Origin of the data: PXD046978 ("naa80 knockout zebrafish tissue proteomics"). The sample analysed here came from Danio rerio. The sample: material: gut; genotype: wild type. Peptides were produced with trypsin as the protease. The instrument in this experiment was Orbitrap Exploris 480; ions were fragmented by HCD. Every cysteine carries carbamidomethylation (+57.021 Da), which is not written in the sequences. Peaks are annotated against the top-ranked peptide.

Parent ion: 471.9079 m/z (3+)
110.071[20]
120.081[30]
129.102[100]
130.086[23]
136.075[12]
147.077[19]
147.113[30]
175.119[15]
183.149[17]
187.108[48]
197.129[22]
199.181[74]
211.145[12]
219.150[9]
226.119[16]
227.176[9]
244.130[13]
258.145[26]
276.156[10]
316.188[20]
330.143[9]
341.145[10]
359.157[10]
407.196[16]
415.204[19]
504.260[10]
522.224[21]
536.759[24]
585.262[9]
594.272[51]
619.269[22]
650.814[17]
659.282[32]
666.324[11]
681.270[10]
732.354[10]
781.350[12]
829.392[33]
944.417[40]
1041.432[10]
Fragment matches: 147.11 = y1; 276.16 = y2; 407.20 = y3; 522.22 = y4; 659.28 = y5; 330.14 = y5^2; 829.39 = y7; 944.42 = y8; 536.76 = y9^2; 594.27 = y10^2; 650.81 = y11^2; 227.18 = b2; 504.26 = b9^2; 129.10 = y1-H2O; 130.09 = y1-NH3; 258.15 = y2-H2O; 585.26 = y10-H2O^2; 199.18 = a2; 244.13 = internal DK; 359.16 = internal DKD; 110.07 = Imm-H
Best candidate: LIDKDGIHDMEK
Probability: 99%
Not ruled out: -
Modified residues: none | Elemental formula: C60H100N16O21S | Share of listed intensity explained: 64% | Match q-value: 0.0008 | From protein: Proteasome subunit beta (psmb2, Q6DHI9) | Residues: 182-193 | Organism: Danio rerio | Measured neutral mass: 1412.702 Da | Order not shown by the fragments: G6-I7